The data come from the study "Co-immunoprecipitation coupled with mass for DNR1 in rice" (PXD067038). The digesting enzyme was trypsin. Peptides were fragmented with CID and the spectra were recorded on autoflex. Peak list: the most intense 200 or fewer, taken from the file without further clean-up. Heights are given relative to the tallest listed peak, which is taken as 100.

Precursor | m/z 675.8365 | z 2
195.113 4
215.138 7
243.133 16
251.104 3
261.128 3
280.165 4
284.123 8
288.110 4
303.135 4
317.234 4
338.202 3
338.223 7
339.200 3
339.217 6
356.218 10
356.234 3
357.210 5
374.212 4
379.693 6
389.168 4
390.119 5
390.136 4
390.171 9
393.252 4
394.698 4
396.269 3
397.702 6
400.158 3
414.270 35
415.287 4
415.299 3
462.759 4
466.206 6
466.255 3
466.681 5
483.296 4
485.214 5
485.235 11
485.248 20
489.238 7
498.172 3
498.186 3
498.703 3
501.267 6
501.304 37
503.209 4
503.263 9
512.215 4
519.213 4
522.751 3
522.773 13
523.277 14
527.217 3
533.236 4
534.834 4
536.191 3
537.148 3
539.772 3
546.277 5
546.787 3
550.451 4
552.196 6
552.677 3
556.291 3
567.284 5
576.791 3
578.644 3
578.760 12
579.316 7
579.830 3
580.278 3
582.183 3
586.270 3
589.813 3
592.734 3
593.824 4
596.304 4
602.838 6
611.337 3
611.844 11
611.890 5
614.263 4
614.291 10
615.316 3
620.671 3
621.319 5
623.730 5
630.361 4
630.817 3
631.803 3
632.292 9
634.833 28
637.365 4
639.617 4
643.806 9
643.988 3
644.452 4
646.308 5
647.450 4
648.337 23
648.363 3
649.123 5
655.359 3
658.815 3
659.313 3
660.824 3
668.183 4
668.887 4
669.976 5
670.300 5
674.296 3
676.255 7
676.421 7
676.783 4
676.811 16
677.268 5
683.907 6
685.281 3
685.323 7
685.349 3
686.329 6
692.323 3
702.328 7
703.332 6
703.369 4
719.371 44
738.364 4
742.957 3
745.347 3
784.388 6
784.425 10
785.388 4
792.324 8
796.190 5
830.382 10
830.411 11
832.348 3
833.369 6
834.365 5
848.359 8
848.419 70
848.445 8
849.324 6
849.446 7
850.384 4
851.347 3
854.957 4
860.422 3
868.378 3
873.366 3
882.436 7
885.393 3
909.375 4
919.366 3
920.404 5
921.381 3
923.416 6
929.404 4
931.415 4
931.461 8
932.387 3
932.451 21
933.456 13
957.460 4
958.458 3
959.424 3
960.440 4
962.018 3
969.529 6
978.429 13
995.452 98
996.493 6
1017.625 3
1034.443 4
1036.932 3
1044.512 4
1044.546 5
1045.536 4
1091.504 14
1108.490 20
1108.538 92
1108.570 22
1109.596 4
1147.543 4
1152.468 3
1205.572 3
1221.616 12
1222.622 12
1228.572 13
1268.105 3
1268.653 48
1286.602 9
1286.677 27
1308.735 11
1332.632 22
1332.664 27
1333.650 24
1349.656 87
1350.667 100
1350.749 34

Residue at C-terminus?
Lysine (K).

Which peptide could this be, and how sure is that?
ELLM[Oxidation]EAM[Oxidation]SPLGK
Posterior probability: 99%

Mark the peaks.
| m/z | ion |
|---|---|
| 414.270 | y4 |
| 501.304 | y5 |
| 648.337 | y6 |
| 719.371 | y7 |
| 848.419 | y8 |
| 995.452 | y9 |
| 1108.538 | y10 |
| 1221.616 | y11 |
| 243.133 | b2 |
| 356.218 | b3 |
| 503.263 | b4 |
| 632.292 | b5 |
| 1034.443 | b9 |
| 1147.543 | b10 |
| 483.296 | y5-18 |
| 830.411 | y8-18 |
| 978.429 | y9-17 |
| 1091.504 | y10-17 |
| 338.202 | b3-18 |
| 485.248 | b4-18 |
| 614.291 | b5-18 |
| 685.323 | b6-18 |
| 832.348 | b7-18 |
| 215.138 | a2 |
| 1350.667 | parent |
| 374.212 | int. LLM[Oxidation] |
| 390.171 | int. LM[Oxidation]E |
| 686.329 | b6-18+i |
| 1222.622 | y11+i |

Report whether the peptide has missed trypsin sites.
No.

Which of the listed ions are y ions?
y4, y5, y6, y7, y8, y9, y10 and y11.